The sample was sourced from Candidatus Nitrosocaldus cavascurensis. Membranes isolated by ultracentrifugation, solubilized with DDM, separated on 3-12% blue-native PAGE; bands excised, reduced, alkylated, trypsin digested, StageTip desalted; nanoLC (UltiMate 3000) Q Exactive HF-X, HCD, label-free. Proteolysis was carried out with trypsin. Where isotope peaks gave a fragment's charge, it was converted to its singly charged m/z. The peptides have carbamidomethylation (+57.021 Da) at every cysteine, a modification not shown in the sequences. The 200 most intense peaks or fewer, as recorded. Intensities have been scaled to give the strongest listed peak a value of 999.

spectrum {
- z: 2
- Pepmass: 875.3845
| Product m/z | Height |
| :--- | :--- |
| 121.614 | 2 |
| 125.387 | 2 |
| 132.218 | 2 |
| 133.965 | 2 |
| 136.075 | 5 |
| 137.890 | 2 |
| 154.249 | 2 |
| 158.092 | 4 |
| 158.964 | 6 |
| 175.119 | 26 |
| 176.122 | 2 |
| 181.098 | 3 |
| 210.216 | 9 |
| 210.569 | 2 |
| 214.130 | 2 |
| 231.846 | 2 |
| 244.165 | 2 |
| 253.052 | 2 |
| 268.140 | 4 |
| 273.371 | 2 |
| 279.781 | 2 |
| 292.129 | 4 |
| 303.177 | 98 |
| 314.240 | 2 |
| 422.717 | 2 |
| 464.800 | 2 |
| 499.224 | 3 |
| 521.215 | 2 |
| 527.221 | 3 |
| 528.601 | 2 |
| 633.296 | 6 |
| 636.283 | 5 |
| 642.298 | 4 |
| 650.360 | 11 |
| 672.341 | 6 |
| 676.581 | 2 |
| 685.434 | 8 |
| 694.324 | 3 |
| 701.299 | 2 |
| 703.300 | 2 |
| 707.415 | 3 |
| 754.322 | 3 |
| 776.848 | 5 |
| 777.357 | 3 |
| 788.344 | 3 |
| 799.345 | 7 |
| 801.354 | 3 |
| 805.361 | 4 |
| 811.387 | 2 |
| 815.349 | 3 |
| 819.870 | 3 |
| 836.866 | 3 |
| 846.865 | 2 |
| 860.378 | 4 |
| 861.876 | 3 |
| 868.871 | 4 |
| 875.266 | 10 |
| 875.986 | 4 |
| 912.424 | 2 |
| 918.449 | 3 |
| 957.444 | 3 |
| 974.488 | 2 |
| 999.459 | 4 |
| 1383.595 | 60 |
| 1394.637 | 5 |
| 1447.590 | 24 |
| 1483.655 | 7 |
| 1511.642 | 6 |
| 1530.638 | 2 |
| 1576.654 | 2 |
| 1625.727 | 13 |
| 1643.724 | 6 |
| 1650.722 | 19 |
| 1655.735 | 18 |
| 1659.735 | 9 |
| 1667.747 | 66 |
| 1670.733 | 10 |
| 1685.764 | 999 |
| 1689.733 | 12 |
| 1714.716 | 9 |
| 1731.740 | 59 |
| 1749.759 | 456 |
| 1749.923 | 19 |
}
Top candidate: YQGGVHYISM(ox)ASDGAR and a sodium ion in place of a proton (+21.982 Da), position not fixed by the fragments
Conf.: less likely
Peak identities: 1749.759 = precursor; 303.177 = y3; 1383.595 = y13-H2O; 175.119 = y1; 1447.590 = b13; 1394.637 = y14-CH4SO; 136.075 = Imm-Y; 158.092 = y1-NH3; 642.298 = b6; 292.129 = b2; 805.361 = b7; 918.449 = b8; 788.344 = b15++; 527.221 = y5; 176.122 = y1 isotope